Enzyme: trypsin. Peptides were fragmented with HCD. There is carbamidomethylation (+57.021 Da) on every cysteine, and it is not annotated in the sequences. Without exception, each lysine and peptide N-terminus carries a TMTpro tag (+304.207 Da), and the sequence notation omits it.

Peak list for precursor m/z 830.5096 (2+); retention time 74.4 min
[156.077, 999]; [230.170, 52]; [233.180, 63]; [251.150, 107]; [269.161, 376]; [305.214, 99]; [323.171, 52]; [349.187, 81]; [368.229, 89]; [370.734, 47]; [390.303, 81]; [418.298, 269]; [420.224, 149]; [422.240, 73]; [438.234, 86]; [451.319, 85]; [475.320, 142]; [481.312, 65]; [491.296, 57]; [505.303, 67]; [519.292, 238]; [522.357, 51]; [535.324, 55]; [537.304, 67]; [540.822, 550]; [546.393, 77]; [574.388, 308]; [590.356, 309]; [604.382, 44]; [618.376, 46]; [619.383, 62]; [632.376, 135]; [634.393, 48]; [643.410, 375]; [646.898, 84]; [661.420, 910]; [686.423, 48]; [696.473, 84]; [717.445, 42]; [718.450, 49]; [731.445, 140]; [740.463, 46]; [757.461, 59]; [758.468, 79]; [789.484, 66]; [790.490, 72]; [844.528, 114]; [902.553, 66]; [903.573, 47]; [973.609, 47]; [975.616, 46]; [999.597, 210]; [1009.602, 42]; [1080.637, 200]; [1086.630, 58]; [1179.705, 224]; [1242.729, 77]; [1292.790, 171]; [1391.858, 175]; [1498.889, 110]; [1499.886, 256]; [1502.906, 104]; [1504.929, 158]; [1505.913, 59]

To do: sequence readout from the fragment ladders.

Precursor m/z = 830.5096, charge = 2+, neutral mass = 1659.005 Da.

y series, C-terminal residue first, counted from water plus a proton (19.018):
y1 156.077: +137.059 = H
y2 269.161: +113.084 = L/I
y3 368.229: +99.068 = V
y4 481.312: +113.083 = L/I
y 902.553: +421.241 = a stretch that the mass alone does not identify
y 999.597: +97.044 = P
y 1086.630: +87.033 = S
y 1242.729: +156.099 = tentatively R, or G + V, order unknown
MH+ exceeds the last y ion by 417.28, corresponding to L/I with the terminal +304.21

We read the b series from the N-terminus, starting from a proton (1.007):
b1 418.298: +417.291 = L/I with the terminal +304.21
b2 475.320: +57.022 = G
b3 574.388: +99.068 = V
b4 661.420: +87.032 = S
b5 758.468: +97.048 = P
b 1009.602: +251.134 = a stretch that the mass alone does not identify
b 1080.637: +71.035 = A
b 1179.705: +99.068 = V
b 1292.790: +113.085 = L/I
b 1391.858: +99.068 = V
b 1504.929: +113.071 = L/I
MH+ minus water minus the last b ion: 137.07 = H

Combined: LGVSP(251.134 Da)AVLVLH. These steps give only the mass of each gap. Read L as L or I.

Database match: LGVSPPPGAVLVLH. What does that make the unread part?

- PPG: calculated 251.127, observed 251.134
Calculated mass 1659.004 Da; observed 1659.005 Da.

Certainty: 0.99
Interpreted peaks: y1 +H (156.077), y2 +L (269.161), y3 +V (368.229), y4 +L (481.312), y9 (902.553), y10 +P (999.597), y11 +S (1086.630), y13 +GV (1242.729), b1 +L (418.298), b2 +G (475.320), b3 +V (574.388), b4 +S (661.420), b5 +P (758.468), b8 +PPG (1009.602), b9 +A (1080.637), b10 +V (1179.705), b11 +L (1292.790), b12 +V (1391.858), b13 +L (1504.929), y2-H2O (251.150), b4-H2O (643.410), b5-H2O (740.463), a1 (390.303), a3 (546.393), int(PPGA) (323.171), int(PPPG) (349.187), int(PPPGA) (420.224), int(PPGAV) (422.240), int(PPPGAV) (519.292), int(PPGAVL) (535.324), tag ion (305.214)